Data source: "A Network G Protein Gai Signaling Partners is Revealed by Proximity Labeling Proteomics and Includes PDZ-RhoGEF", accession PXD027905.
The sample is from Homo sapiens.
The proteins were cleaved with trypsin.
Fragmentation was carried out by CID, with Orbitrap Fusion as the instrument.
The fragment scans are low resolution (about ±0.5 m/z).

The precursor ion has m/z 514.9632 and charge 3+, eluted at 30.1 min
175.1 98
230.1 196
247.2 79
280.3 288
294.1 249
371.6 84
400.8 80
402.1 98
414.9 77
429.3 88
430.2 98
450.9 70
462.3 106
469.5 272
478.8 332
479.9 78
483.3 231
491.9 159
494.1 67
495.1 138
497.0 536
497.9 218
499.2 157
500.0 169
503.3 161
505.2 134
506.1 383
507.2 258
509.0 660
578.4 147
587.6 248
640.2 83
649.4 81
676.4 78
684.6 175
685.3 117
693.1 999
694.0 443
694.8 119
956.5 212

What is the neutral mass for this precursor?
1541.868 Da, which is the difference m/z − 1.00728 multiplied by 3.

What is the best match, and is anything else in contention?
[TMT6plex]-K[TMT6plex]PGSHASSSAR
ID confidence: 99%

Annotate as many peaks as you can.
mz,ion
175.1,y1
294.1,b1²⁺
371.6,b3²⁺
402.1,y8²⁺
414.9,b4²⁺
430.2,y9²⁺
478.8,y10²⁺
483.3,b5²⁺
509.0,p-H2O³⁺
578.4,y6
587.6,b1
649.4,b9²⁺
684.6,b2
685.3,b10²⁺
956.5,y10

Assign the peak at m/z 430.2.
What appears at m/z 430.2 is y9²⁺, namely the last 9 residues (GSHASSSAR), charge 2+.

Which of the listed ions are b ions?
b1, b2, b3, b4, b5, b9 and b10.

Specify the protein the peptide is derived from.
Splicing factor, arginine/serine-rich 19 (SCAF1, Q9H7N4), residues 561 to 571.